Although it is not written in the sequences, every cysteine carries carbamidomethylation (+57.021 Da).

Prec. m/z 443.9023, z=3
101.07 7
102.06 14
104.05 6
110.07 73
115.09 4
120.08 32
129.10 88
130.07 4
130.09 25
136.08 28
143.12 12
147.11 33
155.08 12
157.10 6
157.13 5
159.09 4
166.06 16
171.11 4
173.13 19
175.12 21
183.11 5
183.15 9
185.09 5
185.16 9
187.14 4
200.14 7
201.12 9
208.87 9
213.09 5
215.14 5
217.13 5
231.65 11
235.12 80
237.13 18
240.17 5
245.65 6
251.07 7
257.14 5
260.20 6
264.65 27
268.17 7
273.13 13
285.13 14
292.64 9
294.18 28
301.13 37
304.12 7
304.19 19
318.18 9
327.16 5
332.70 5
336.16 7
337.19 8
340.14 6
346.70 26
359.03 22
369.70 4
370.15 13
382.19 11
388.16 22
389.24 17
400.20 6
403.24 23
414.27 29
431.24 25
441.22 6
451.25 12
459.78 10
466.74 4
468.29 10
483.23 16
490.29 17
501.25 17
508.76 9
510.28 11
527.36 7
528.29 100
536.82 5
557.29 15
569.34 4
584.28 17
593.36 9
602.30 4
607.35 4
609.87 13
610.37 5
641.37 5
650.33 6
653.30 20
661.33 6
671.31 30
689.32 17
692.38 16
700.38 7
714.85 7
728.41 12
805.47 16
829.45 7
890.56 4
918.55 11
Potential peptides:
* HYSITSIPHFK: 99%
Mods: none
Precursor mass error: -2.0 ppm
Explained intensity: 58%
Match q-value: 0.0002
Assigned peaks:
- 110.07: H immonium
- 120.08: F immonium
- 129.10: y1-H2O
- 130.09: y1-NH3
- 136.08: Y immonium
- 147.11: y1
- 173.13: internal-SI-CO
- 183.11: internal-SI-H2O
- 187.14: internal-IT-CO
- 201.12: internal-SI
- 215.14: internal-IT
- 235.12: internal-PH
- 257.14: internal-HF-CO
- 264.65: y4++
- 273.13: a2
- 285.13: internal-HF
- 292.64: b5-H2O++
- 294.18: y2
- 301.13: b2
- 336.16: b6-H2O++
- 370.15: b3-H2O
- 382.19: internal-PHF
- 388.16: b3
- 431.24: y3
- 441.22: b8-H2O++
- 483.23: b4-H2O
- 501.25: b4
- 510.28: y4-H2O
- 528.29: y4
- 584.28: b5-H2O
- 602.30: b5
- 641.37: y5
- 661.33: a6
- 671.31: b6-H2O
- 689.32: b6
- 728.41: y6
- 829.45: y7
Looks chimeric with: ILRDHGIIPGIK, 3+, precursor 444.61. Ions: y2 260.20, y4 414.27, y5 527.36, b6 692.38, b7 805.47, b8 918.55

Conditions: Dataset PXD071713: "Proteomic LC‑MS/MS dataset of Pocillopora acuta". The sample was prepared from Pocillopora acuta. Sample conditions: material: whole larvae (pool of 10); time: stage 4 settler. Peptides were produced with trypsin as the protease. The instrument in this experiment was Q Exactive HF; ions were fragmented by HCD.